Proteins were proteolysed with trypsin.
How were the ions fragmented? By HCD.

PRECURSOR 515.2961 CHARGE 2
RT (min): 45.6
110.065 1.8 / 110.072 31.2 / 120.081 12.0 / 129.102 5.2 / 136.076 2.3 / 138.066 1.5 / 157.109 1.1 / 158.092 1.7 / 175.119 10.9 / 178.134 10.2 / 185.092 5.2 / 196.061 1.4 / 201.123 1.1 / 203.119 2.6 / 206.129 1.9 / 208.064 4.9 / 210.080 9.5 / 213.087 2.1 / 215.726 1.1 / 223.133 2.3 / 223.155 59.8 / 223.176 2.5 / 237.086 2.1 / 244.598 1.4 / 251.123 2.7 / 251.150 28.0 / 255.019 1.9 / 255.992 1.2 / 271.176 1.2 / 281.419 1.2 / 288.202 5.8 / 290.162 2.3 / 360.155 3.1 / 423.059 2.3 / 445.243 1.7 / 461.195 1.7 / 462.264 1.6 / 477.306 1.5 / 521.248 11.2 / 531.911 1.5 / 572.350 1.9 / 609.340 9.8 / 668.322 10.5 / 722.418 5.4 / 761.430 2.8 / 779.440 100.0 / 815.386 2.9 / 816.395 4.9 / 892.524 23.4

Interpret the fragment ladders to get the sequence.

The 2+ precursor at m/z 515.2961 corresponds to a neutral mass of 1028.578 Da.

The y series goes from the C-terminus, and its starting value is water plus a proton (19.018):
y1 175.119: +156.101 = R
y2 288.202: +113.083 = L/I
y4 462.264: +174.062 = maybe S + S
y5 609.340: +147.076 = F
y6 722.418: +113.078 = L/I
y7 779.440: +57.022 = G
y8 892.524: +113.084 = L/I
From the last y ion to the intact peptide (MH+): 137.06 = H

The steps fix HLGLF<174.062>LR, where a mass stands for residues that they leave open. L is written for L/I.

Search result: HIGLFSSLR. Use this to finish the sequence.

174.062 Da is SS, whose residues add up to 174.064.
Calculated mass 1028.577 Da; observed 1028.578 Da.

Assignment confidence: confident, 99%
Fragment assignments:
* 175.119 = y(1)
* 288.202 = y(2)
* 462.264 = y(4)
* 609.340 = y(5)
* 722.418 = y(6)
* 779.440 = y(7)
* 892.524 = y(8)
* 251.150 = b(2)
* 157.109 = y(1)-H2O
* 158.092 = y(1)-NH3
* 271.176 = y(2)-NH3
* 445.243 = y(4)-NH3
* 761.430 = y(7)-H2O
* 290.162 = b(3)-H2O
* 223.155 = a(2)
* 201.123 = internal SL
* 110.072 = imm(H)
* 120.081 = imm(F)